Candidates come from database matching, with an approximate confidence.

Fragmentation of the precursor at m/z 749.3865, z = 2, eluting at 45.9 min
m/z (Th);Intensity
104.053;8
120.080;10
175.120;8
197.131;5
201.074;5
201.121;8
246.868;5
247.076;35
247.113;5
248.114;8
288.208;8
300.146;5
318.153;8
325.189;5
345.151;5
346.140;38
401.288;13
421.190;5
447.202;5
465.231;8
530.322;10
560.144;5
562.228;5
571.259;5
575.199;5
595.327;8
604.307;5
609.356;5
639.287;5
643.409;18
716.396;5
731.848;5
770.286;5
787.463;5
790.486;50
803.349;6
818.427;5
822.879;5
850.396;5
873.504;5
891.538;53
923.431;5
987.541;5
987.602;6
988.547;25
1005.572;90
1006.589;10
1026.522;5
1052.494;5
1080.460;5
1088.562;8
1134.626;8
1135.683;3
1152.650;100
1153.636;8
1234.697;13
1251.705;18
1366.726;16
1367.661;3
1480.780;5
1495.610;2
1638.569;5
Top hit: MDVFNTFIELIR
Reliability: very likely
Calculated monoisotopic mass: 1496.7697 Da
Explained intensity: 71%
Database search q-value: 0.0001
Precursor neutral mass: 1496.758 Da
Annotated peaks:
104.053: imm. M
120.080: imm. F
175.120: y(1)
247.076: b(2)
288.208: y(2)
318.153: a(3)
346.140: b(3)
401.288: y(3)
530.322: y(4)
643.409: y(5)
790.486: y(6)
873.504: y(7)-H2O
891.538: y(7)
988.547: y(8)-NH3
1005.572: y(8)
1080.460: b(9)-NH3
1134.626: y(9)-H2O
1152.650: y(9)
1234.697: y(10)-NH3
1251.705: y(10)
1366.726: y(11)

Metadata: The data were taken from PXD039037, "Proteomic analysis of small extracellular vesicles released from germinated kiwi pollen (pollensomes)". Source species: Actinidia chinensis. Digestion of the proteins employed trypsin. What were the spectra measured on? TripleTOF 6600.